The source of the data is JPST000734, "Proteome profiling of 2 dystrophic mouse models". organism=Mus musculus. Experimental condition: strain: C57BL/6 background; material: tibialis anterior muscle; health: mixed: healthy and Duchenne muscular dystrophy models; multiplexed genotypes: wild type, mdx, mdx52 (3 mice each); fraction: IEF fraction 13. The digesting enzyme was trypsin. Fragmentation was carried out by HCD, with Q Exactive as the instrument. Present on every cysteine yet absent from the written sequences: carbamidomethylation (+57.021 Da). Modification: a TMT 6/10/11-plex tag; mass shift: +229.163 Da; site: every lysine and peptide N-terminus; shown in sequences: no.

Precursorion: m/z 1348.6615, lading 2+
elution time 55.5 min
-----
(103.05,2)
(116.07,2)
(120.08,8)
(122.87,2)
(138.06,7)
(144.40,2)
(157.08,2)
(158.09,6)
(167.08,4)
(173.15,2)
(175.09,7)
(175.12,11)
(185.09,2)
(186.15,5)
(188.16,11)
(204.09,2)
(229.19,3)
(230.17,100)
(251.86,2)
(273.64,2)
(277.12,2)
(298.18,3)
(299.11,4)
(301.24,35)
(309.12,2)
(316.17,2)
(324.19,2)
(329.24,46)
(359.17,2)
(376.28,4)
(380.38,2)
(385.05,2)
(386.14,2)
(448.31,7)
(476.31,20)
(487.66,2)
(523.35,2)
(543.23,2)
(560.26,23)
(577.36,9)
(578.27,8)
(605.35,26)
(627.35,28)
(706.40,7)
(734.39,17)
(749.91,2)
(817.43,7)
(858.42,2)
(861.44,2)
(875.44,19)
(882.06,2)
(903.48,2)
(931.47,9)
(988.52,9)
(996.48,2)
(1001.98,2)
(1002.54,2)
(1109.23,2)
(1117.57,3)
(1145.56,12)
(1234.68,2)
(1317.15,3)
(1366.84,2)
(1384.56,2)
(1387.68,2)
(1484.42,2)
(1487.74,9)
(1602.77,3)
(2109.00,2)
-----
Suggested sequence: VFEEM[+15.9949]NVDLQEELPSLW[+15.9949]NSR - favoured, 75%
Observed mass: 2695.308 Da
Peaks accounted for: 120.08 = Imm-F, 158.09 = y1-NH3, 167.08 = internal PS-H2O, 175.12 = y1, 185.09 = internal PS, 230.17 = cleaved tag, 277.12 = internal FE, 298.18 = internal LPS, 301.24 = a1, 316.17 = internal LW[+15.9949], 329.24 = b1, 359.17 = y3-NH3, 448.31 = a2, 476.31 = b2, 560.26 = y4-H2O, 577.36 = a3, 578.27 = y4, 605.35 = b3, 706.40 = a4, 734.39 = b4, 817.43 = b5-CH4SO, 858.42 = y7-NH3, 875.44 = y7, 931.47 = b6-CH4SO, 988.52 = y8, 1117.57 = y9, 1487.74 = y12, 1602.77 = y13